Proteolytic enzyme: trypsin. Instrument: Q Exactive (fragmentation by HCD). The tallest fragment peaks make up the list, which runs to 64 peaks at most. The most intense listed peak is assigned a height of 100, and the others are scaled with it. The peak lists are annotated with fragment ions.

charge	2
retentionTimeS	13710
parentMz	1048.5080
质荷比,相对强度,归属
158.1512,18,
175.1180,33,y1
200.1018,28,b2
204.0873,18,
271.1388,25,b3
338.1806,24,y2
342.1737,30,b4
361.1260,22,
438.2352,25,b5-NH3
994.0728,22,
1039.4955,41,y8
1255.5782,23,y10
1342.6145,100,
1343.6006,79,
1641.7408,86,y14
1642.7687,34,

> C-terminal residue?
Arginine, R.

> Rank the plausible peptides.
QAAALADISESC[+57.0215]SQNIVYR
Estimated confidence: 0.99